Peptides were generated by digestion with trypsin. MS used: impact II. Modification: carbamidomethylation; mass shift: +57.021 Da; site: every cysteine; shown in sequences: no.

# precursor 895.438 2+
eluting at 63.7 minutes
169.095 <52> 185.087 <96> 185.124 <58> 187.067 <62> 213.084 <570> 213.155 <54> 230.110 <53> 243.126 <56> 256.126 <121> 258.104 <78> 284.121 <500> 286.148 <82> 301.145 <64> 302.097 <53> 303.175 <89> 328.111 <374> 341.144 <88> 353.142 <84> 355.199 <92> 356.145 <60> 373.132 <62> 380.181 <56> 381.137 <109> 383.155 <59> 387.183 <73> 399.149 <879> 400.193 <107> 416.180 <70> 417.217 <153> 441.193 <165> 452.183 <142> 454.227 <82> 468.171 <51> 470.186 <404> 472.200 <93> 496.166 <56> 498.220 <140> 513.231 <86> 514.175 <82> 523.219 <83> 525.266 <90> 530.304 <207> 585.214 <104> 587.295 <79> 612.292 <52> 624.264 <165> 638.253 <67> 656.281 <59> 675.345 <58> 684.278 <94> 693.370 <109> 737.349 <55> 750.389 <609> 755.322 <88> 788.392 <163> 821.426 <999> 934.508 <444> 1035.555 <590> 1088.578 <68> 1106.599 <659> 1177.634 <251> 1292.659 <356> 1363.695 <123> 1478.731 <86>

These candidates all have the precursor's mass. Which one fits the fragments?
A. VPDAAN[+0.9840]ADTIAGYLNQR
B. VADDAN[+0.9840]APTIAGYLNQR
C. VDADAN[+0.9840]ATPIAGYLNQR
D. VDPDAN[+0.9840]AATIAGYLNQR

Answer: D, VDPDAN[+0.9840]AATIAGYLNQR. In terms of matched b and y ions, the counts are 11 for A, 10 for B, 9 for C and 17 for D.

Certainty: almost certain
Annotation:
* 286.15 = y2-NH3
* 302.10 = int DAN[+0.9840]
* 303.18 = y2
* 373.13 = int DAN[+0.9840]A
* 399.15 = int DPDA
* 400.19 = y3-NH3
* 417.22 = y3
* 470.19 = int PDAN[+0.9840]A
* 498.22 = b5
* 530.30 = y4
* 684.28 = b7
* 693.37 = y5
* 750.39 = y6
* 755.32 = b8
* 788.39 = y15(2+)
* 821.43 = y7
* 934.51 = y8
* 1035.56 = y9
* 1088.58 = y10-H2O
* 1106.60 = y10
* 1177.63 = y11
* 1292.66 = y12
* 1363.70 = y13
* 1478.73 = y14